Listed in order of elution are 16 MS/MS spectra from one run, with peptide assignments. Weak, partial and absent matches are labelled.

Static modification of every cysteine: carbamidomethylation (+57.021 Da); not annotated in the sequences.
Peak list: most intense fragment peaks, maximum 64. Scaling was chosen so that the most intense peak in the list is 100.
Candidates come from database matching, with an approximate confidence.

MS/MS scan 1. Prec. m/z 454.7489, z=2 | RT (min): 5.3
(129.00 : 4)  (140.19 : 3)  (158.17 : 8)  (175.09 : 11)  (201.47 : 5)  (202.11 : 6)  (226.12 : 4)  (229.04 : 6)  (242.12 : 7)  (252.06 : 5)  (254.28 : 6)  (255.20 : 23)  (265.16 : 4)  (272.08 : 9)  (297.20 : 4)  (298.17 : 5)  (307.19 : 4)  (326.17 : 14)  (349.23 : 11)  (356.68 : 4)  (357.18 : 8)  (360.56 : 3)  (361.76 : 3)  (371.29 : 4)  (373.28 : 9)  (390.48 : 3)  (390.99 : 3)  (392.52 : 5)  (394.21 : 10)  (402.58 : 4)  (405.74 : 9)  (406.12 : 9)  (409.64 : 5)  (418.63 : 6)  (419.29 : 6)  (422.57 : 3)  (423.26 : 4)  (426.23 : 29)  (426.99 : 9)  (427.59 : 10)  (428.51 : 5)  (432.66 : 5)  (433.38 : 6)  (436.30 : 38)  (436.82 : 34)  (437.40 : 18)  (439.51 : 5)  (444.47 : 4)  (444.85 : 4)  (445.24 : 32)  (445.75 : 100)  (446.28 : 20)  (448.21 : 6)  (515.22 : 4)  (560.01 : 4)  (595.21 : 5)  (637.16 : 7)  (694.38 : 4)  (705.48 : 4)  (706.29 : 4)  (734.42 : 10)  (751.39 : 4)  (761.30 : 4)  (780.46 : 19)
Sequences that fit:
1) KGQFVSSR 0.90
Modifications: none
Source protein: Nucleotide-diphospho-sugar transferase domain-containing protein (AB1Y20_022813, A0AB34JBY7)
Taxon: Prymnesium parvum
Precursor neutral mass: 907.483 Da
Peaks accounted for:
y1 175.09
b3-NH3 297.20
y3 349.23
p-H2O++ 445.75
y4 448.21
y6-H2O 705.48
b7 734.42
y7 780.46

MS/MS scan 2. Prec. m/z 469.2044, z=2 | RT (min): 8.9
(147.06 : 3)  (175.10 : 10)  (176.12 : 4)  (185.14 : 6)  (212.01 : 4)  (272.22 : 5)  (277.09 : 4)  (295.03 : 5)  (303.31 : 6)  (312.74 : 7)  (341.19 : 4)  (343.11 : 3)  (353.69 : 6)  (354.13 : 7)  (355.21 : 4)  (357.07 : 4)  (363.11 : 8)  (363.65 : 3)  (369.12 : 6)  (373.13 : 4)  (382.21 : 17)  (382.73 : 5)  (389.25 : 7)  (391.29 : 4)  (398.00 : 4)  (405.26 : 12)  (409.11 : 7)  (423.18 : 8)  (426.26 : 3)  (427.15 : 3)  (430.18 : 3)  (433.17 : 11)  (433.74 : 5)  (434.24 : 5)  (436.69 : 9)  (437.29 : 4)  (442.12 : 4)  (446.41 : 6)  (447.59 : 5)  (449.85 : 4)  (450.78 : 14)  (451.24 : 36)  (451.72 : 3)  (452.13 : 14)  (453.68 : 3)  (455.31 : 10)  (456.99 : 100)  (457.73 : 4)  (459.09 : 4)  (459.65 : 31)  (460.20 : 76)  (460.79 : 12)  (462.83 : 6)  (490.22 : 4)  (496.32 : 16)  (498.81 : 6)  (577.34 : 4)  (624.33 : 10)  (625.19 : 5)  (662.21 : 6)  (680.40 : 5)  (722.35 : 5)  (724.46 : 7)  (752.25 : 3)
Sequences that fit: not identified
Precursor neutral mass: 936.394 Da

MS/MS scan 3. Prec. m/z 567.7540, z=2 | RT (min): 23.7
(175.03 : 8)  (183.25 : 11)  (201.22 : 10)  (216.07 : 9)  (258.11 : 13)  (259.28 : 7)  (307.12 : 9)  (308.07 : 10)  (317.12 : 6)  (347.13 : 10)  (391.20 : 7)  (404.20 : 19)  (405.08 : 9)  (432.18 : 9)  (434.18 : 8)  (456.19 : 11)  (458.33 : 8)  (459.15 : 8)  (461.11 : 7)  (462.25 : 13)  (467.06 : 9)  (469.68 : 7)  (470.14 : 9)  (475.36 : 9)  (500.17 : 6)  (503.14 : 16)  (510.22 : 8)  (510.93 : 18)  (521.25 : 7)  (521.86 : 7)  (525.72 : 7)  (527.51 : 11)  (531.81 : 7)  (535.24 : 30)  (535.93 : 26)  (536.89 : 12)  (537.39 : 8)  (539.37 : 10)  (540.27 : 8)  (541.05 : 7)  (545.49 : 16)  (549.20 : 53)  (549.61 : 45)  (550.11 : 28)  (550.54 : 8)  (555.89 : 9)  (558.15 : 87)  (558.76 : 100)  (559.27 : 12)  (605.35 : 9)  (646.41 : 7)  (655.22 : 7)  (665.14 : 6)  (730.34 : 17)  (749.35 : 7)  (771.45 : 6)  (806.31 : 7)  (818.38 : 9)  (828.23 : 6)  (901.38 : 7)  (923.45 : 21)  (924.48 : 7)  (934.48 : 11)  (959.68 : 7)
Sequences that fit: unassigned
Precursor neutral mass: 1133.493 Da

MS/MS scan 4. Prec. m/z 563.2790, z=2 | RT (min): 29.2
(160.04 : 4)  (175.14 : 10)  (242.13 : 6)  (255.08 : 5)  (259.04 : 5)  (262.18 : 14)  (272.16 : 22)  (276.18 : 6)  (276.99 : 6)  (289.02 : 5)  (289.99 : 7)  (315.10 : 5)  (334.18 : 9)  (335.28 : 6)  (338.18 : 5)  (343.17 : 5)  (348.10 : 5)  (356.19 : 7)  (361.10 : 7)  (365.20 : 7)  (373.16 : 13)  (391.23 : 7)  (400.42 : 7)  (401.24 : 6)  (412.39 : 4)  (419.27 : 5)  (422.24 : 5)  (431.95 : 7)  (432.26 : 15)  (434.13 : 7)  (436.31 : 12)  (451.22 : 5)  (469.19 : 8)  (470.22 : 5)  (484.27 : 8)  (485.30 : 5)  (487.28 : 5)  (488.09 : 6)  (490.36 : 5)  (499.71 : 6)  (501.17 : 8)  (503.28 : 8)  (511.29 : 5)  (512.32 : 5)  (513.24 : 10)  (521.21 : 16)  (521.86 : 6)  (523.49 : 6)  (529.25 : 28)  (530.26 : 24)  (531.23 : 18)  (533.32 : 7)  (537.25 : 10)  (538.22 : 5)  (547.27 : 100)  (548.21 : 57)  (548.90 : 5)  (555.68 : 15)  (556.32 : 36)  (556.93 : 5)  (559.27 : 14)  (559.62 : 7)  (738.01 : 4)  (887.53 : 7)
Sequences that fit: unknown
Precursor neutral mass: 1124.543 Da

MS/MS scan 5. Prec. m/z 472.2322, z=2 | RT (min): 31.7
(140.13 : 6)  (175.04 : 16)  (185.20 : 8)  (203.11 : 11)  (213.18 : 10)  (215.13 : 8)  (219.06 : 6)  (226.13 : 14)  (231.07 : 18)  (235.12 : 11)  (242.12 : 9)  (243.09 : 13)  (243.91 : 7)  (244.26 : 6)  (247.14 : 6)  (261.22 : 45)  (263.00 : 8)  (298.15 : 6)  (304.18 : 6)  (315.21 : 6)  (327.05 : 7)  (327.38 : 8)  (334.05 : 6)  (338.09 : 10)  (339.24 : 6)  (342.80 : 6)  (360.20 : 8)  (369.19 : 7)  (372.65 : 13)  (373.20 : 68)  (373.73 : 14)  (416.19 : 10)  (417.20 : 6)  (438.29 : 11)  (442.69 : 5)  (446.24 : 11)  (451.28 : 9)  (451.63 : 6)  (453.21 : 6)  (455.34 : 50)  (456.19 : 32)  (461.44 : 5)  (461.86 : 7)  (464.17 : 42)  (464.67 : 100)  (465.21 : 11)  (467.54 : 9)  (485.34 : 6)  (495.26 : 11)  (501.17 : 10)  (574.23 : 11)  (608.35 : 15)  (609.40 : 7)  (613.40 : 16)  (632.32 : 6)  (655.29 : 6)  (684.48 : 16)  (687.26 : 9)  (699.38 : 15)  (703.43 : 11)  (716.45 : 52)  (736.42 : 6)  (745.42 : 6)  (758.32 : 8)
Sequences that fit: no peptide assigned
Precursor neutral mass: 942.450 Da

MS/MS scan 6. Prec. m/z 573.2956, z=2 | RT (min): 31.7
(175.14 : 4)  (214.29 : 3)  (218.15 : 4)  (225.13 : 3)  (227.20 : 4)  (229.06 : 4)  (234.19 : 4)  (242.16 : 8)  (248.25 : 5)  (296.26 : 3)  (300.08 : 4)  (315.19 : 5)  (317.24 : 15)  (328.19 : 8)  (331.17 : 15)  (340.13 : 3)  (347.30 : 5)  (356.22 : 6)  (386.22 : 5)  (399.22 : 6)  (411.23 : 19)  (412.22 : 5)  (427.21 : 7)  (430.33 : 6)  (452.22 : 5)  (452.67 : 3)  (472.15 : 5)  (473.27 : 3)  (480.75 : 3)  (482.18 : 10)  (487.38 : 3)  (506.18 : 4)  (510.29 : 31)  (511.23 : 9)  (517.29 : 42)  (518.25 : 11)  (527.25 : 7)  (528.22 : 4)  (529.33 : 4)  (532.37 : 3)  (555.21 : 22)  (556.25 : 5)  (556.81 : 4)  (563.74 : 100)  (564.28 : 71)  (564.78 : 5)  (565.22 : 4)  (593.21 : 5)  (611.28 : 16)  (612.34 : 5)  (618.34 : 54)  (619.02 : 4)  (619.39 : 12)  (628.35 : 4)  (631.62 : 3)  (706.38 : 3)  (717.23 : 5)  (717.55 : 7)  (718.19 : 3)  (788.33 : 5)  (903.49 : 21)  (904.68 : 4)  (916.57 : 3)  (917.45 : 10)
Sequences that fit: no confident match
Precursor neutral mass: 1144.577 Da

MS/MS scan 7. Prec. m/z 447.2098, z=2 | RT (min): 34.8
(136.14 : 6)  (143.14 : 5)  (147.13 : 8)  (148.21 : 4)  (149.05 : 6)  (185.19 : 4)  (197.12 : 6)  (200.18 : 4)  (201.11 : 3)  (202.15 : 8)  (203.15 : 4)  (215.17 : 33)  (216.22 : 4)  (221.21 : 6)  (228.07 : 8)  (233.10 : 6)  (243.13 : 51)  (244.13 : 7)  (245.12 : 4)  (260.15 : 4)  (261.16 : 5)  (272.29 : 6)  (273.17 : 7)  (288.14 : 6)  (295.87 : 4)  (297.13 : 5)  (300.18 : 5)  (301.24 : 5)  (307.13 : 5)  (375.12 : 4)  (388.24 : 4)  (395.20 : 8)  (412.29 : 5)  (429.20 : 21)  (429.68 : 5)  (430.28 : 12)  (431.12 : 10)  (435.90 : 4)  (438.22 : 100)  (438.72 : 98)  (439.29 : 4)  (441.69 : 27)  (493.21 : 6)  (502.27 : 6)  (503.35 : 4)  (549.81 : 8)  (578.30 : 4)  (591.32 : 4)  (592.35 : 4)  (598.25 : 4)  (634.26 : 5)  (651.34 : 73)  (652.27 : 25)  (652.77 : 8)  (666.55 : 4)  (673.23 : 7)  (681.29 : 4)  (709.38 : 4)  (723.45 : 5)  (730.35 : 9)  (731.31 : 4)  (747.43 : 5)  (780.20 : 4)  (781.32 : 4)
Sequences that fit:
1) LEGTWCK 0.80
2) another sequence or form 0.20
Precursor neutral mass: 892.405 Da
Peaks accounted for:
y1 147.13
a2 215.17
b2 243.13
a3 272.29
b3 300.18
y2 307.13
p-H2O++ 438.22
y3 493.21
y5-NH3 634.26
y5 651.34
y5 13C 652.27
b6 747.43

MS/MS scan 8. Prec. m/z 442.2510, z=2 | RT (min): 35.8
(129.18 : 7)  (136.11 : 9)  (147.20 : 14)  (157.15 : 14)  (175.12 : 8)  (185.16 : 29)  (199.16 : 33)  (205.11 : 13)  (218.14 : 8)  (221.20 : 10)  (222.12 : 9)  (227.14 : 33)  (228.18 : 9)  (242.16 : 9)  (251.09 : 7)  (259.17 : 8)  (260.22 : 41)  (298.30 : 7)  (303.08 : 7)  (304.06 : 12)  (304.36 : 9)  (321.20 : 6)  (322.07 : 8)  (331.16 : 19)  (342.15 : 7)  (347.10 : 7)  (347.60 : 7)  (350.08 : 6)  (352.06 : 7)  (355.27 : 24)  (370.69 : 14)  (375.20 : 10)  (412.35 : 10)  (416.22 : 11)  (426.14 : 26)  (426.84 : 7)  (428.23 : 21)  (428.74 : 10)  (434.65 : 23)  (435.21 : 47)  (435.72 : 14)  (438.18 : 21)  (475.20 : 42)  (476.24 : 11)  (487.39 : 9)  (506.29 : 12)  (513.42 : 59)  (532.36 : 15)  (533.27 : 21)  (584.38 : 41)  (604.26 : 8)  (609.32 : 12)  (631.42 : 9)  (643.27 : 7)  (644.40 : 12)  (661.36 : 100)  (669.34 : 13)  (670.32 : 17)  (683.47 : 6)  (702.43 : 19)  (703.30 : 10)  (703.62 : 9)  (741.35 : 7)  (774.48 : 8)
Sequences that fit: unidentified
Precursor neutral mass: 882.487 Da

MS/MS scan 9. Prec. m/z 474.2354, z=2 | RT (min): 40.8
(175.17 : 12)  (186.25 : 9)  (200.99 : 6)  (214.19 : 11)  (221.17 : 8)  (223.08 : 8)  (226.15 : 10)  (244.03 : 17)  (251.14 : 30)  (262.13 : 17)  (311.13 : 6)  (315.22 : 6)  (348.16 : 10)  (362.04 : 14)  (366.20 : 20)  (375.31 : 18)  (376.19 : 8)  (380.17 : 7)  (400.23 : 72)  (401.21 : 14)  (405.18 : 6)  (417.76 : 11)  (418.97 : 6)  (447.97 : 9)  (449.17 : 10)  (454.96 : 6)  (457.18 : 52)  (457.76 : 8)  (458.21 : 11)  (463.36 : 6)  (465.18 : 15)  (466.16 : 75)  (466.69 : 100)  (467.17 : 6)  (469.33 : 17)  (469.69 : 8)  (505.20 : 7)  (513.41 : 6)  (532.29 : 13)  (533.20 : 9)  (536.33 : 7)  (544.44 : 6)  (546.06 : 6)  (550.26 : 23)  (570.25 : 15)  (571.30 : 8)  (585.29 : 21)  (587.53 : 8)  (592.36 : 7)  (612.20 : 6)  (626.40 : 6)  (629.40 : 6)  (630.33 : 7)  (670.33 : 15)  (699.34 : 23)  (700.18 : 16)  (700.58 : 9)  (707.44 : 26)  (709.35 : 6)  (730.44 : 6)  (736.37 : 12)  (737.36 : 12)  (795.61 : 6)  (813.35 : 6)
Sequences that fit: none found
Precursor neutral mass: 946.456 Da

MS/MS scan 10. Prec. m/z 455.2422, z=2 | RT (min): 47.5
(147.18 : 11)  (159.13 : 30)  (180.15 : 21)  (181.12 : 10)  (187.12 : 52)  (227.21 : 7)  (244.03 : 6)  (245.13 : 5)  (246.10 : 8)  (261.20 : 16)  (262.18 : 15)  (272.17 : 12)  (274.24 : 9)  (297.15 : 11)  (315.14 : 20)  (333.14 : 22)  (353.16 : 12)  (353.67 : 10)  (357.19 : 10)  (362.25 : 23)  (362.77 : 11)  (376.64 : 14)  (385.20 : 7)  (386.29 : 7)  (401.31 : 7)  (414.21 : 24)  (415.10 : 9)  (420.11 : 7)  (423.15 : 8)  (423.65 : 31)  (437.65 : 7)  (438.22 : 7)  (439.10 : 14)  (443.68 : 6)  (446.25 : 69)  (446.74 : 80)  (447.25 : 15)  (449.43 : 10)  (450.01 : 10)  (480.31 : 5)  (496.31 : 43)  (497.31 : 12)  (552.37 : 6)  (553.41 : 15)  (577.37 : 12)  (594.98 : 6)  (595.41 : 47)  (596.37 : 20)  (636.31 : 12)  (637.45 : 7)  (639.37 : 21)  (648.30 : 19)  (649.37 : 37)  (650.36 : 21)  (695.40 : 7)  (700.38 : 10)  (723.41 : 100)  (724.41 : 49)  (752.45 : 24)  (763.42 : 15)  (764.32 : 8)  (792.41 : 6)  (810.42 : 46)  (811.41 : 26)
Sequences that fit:
1) VSQVYWK 0.90
Modifications: none
Source protein: Annexin (AB1Y20_001796, A0AB34KEK0)
Taxon: Prymnesium parvum
Precursor neutral mass: 908.470 Da
Peaks accounted for:
y1 147.18
b2 187.12
b3-H2O 297.15
b3 315.14
y2 333.14
y5++ 362.25
b4 414.21
b4 13C 415.10
p-H2O++ 446.25
y3 496.31
y3 13C 497.31
b5 or y4-H2O 577.37
y4 595.41
y4 13C 596.37
y5 723.41
y5 13C 724.41
b6 763.42
b6 13C 764.32
y6-H2O 792.41
y6 810.42
y6 13C 811.41

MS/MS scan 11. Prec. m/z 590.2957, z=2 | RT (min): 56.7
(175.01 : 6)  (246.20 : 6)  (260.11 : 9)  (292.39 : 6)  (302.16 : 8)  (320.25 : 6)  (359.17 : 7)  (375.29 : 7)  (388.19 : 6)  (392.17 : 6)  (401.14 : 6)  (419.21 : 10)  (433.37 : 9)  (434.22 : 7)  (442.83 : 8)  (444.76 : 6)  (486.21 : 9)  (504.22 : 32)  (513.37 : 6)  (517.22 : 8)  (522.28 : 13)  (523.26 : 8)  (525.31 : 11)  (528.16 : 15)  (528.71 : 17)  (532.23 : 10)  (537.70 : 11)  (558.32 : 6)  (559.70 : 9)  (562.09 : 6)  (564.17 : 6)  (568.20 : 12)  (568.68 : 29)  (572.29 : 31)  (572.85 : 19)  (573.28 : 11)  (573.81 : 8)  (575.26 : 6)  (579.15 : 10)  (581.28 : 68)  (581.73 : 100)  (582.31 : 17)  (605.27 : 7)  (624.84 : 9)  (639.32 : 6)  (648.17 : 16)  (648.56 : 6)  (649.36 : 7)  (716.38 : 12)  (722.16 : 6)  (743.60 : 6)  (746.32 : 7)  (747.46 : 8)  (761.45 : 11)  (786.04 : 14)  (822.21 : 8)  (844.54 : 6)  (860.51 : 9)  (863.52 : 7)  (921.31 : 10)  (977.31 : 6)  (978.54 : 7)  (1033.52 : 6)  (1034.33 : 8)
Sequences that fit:
1) MASELGTLETK 0.55
2) another sequence or form 0.45
Precursor neutral mass: 1178.577 Da
Peaks accounted for:
a2 175.01
y3-H2O 359.17
b4-H2O 401.14
b4 419.21
a5 504.22
b5 532.23
p-H2O++ 581.73
y6 648.17
y7 761.45
b10 1033.52

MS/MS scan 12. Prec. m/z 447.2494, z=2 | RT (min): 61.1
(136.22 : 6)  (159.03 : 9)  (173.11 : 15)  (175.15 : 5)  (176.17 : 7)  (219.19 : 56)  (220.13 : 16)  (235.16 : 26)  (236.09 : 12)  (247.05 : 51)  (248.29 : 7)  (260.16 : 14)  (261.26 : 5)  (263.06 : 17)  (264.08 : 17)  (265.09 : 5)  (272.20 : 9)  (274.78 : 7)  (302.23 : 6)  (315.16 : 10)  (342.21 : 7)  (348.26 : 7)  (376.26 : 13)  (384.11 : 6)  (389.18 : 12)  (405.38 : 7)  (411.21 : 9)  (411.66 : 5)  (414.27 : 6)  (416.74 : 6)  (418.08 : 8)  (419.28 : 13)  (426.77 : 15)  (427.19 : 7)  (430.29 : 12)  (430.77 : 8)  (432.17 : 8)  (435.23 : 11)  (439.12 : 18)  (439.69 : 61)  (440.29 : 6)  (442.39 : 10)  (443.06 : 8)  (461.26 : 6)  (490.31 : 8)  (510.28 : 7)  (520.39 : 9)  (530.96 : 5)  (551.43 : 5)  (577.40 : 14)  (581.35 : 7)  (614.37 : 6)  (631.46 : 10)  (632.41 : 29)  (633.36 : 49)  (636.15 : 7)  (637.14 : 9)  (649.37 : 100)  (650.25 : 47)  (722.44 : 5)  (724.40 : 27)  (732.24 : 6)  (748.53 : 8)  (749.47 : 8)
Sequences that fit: unknown
Precursor neutral mass: 892.484 Da

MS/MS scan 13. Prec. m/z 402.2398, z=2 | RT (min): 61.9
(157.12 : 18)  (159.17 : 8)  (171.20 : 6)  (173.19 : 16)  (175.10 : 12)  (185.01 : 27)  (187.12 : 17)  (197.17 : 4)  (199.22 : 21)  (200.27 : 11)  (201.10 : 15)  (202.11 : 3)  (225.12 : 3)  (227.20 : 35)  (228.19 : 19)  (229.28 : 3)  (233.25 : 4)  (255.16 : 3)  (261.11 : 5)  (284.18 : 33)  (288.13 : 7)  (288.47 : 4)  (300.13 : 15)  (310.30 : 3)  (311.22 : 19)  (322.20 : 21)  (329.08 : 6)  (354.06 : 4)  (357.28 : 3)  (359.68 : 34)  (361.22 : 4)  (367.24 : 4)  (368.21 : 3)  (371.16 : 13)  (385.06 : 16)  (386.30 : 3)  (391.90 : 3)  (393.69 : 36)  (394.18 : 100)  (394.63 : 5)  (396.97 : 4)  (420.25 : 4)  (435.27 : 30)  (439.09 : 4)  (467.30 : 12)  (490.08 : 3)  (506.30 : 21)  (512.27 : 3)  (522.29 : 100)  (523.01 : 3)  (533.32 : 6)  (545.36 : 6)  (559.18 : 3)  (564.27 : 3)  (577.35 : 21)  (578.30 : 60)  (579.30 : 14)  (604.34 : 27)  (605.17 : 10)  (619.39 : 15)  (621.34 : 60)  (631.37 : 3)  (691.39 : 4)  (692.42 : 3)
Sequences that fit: unknown
Precursor neutral mass: 802.465 Da

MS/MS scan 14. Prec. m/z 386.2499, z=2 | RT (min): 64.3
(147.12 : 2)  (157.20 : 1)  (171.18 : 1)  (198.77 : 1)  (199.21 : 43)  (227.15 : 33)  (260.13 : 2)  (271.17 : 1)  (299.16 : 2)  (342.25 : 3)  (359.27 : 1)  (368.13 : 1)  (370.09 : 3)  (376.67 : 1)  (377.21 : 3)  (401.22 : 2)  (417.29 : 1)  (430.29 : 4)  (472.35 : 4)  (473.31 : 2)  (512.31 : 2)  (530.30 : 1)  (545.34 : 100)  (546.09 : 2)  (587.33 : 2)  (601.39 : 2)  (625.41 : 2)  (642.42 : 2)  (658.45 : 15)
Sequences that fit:
1) LLDAVLK 0.95
Modifications: none
Source protein: AMP-dependent synthetase/ligase domain-containing protein (AB1Y20_002949, A0AB34JAL9)
Taxon: Prymnesium parvum
Precursor neutral mass: 770.485 Da
Peaks accounted for:
a2 199.21
b2 227.15
p-H2O++ 377.21
y4 430.29
y5 545.34
y6 658.45

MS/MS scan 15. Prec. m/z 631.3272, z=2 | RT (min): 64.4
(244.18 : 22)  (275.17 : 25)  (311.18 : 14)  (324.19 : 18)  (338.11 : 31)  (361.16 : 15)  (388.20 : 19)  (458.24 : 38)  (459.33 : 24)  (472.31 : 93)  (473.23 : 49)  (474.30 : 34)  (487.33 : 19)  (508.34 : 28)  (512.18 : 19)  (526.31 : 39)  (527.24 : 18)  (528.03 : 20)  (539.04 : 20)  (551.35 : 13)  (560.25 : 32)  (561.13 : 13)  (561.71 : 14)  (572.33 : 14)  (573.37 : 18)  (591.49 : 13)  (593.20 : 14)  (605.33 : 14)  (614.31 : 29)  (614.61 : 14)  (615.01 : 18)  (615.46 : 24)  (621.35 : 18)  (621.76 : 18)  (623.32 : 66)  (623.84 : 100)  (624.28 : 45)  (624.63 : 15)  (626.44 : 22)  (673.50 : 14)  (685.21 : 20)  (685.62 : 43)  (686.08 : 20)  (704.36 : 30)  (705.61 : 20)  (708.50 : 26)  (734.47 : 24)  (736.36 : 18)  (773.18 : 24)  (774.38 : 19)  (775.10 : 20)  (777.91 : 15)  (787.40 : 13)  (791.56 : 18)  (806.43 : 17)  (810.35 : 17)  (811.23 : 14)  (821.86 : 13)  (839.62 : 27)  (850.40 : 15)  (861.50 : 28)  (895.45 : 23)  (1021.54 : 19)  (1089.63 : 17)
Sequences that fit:
1) DAGAAAALLFDAR 0.60
2) another sequence or form 0.40
Precursor neutral mass: 1260.640 Da
Peaks accounted for:
b3 244.18
y3 361.16
y4 508.34
y5 621.35
y6 734.47
b9-H2O 736.36

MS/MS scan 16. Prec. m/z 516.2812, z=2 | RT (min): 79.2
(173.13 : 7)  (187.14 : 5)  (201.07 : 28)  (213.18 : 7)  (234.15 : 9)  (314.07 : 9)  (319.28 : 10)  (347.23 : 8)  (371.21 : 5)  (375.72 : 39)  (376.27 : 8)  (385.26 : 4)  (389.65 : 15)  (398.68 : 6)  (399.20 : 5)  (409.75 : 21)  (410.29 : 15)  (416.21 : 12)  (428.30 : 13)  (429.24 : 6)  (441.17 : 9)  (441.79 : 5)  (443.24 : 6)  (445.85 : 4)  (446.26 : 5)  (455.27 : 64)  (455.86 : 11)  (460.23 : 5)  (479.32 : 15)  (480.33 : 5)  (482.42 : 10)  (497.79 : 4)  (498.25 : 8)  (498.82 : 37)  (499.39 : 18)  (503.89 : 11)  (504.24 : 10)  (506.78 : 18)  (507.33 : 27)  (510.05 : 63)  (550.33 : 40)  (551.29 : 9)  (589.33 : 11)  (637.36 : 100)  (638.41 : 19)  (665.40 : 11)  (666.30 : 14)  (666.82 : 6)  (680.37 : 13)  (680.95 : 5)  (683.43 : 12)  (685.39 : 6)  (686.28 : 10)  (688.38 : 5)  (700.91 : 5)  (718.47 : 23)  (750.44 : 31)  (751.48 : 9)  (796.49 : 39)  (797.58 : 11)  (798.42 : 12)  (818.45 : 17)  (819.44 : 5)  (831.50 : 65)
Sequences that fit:
1) AELEELLSK 0.95
Modifications: none
Source protein: TauD/TfdA-like domain-containing protein (AB1Y20_019247, A0AB34JVA2)
Taxon: Prymnesium parvum
Precursor neutral mass: 1030.548 Da
Peaks accounted for:
a2 173.13
b2 201.07
y2 234.15
b3 314.07
y3 347.23
y7++ 416.21
y4 460.23
p-H2O++ 507.33
y5 589.33
b6 685.39
y6 718.47
b7 798.42
y7 831.50

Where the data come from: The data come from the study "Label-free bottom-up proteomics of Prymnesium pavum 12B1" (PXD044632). Sample species: Prymnesium parvum. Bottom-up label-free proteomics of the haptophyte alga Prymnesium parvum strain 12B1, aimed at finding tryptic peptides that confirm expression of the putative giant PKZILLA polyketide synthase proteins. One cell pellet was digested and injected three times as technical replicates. Recorded for this sample: strain: 12B1; material: lyophilized cell pellet; extract: tryptic peptides (urea/SDS lysate). Digestion of the proteins employed trypsin. Measured on Orbitrap Fusion (CID). Fragment masses are of low resolution, good to about 0.5 m/z.